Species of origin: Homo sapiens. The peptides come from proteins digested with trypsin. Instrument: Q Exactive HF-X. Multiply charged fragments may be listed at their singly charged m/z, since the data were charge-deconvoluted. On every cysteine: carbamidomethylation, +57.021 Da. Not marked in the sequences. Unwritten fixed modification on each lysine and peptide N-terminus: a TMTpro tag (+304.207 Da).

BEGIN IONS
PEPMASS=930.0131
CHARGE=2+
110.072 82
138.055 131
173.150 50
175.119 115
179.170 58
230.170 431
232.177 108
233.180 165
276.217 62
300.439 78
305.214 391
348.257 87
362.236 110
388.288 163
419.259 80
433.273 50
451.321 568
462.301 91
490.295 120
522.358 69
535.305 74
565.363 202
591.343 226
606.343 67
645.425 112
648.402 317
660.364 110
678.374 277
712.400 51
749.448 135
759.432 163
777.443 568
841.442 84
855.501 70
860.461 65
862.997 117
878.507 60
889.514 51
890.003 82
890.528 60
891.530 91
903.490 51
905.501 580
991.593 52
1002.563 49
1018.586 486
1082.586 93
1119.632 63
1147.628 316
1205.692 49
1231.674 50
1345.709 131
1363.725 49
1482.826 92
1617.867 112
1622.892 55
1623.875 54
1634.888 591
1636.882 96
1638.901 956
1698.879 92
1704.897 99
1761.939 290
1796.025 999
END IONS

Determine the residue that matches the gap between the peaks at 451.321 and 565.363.
Between the peaks lies a gap of 114.042, matching asparagine (N), for which the residue mass is 114.043.

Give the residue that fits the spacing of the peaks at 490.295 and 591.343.
Observed difference: 101.048. Matching residue: threonine (T). Residue mass: 101.048.

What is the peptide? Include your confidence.
GGATSVQIEM[Oxidation]NK, 99%

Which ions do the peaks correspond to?
451.321: y1 +K | 565.363: y2 +N | 712.400: y3 +M[Oxidation] | 841.442: y4 +E | 1082.586: y6 +QI | 362.236: b1 +G | 419.259: b2 +G | 490.295: b3 +A | 591.343: b4 +T | 678.374: b5 +S | 777.443: b6 +V | 905.501: b7 +Q | 1018.586: b8 +I | 1147.628: b9 +E | 648.402: y3-CH4SO | 890.528: y5-CH4SO | 660.364: b5-H2O | 759.432: b6-H2O | 462.301: a3 | 749.448: a6 | 1119.632: a9 | 305.214: cleaved tag